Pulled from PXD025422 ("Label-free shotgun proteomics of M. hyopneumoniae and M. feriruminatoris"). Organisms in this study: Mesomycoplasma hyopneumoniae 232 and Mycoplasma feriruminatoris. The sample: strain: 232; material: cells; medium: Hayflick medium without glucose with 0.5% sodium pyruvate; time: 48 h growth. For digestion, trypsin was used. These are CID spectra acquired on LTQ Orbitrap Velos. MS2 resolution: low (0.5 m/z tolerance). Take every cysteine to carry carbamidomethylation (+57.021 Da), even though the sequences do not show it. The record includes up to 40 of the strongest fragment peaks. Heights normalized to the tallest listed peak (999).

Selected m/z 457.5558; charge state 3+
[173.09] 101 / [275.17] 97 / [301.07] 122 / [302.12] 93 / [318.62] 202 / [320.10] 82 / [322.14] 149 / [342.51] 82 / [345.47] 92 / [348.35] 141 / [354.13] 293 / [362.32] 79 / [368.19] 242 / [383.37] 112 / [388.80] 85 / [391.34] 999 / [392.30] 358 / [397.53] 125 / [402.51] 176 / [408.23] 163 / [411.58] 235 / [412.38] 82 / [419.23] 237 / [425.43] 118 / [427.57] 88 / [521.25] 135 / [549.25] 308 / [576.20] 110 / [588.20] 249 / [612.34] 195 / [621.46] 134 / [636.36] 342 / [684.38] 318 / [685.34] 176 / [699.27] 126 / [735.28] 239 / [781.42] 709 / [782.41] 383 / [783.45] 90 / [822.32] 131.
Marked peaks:
322.14 → y2 +FR
549.25 → y4 +IN
275.17 → y4^2+
636.36 → y5 +S
318.62 → y5^2+
427.57 → y7^2+ +AF
301.07 → b2 +YH
588.20 → b5 +SEA
735.28 → b6 +F
368.19 → b6^2+
822.32 → b7 +S
411.58 → b7^2+
383.37 → y6-H2O^2+
Hits:
- YHSEAFSINFR (0.99)
Mods: none | Formula: C63H87N17O18 | Calculated mass: 1369.6415 Da | Mass error: +3.0 ppm | Backbone bonds with an ion: 6 of 10 | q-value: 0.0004 | From protein: Alpha-1-antiproteinase (SERPINA1, P34955) | Residues: 160-170 | Cleavage: one end was not made by the enzyme | Stretches of unproven order: Y1-H2, S3-E4, I8-N9, F10-R11